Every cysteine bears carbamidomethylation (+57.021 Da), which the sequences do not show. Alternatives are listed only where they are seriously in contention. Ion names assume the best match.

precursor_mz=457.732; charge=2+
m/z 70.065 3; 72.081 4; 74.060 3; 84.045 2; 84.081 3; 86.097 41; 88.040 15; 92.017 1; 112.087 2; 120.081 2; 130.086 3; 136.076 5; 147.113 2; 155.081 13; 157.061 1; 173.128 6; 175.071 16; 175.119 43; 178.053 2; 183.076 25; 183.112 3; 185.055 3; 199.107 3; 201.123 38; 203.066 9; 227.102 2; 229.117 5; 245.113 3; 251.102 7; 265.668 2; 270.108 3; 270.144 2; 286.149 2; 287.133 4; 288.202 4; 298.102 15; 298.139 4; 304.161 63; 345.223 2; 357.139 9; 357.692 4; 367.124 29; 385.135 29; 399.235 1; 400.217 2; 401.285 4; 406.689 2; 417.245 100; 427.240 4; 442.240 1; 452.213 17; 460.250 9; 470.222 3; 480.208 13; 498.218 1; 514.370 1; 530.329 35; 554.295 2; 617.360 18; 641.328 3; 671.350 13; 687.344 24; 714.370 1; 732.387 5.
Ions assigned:
m/z 175.119: y1 +R
m/z 304.161: y2 +E
m/z 417.245: y3 +I
m/z 530.329: y4 +L
m/z 265.668: y4++
m/z 617.360: y5 +S
m/z 732.387: y6 +D
m/z 183.076: b2 +[-17.0265]-QA
m/z 298.102: b3 +D
m/z 385.135: b4 +S
m/z 498.218: b5 +L
m/z 286.149: y2-H2O
m/z 287.133: y2-NH3
m/z 399.235: y3-H2O
m/z 400.217: y3-NH3
m/z 714.370: y6-H2O
m/z 357.692: y6-H2O++
m/z 367.124: b4-H2O
m/z 480.208: b5-H2O
m/z 84.045: a1
m/z 155.081: a2
m/z 270.108: a3
m/z 357.139: a4
m/z 470.222: a5
m/z 173.128: SL-CO internal
m/z 175.071: DS-CO internal
m/z 183.112: SL-H2O internal
m/z 185.055: DS-H2O internal
m/z 201.123: SL internal
m/z 203.066: DS internal
m/z 86.097: imm. L/I
m/z 88.040: imm. D
m/z 112.087: imm. R-NH3
Possible sequences:
- [-17.0265]-QADSLIER	0.99
Molecular formula: C38H63N11O15; Theoretical neutral mass: 913.4505 Da; Intensity explained: 80%; Bond coverage: 6 of 7; From protein: Bacterioferritin BfrB (bfrB, P73287); Position in protein: 54-61; Order not shown by the fragments: Q1-A2

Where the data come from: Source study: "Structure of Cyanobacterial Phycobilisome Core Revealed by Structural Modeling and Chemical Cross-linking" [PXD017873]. The sample derives from Synechocystis sp. PCC 6803 substr. GT-S. The study aims to model the structure of the cyanobacterial phycobilisome core and its coupling to the photosystems. Isolated phycobilisome core preparations were cross-linked with an isotope-coded cross-linker, and the cross-links were identified by mass spectrometry. The cross-link restraints were combined with homology modeling. Experimental condition: treatment: BS3 chemical cross-linking. Digestion was done with trypsin. MS instrument: Q Exactive HF.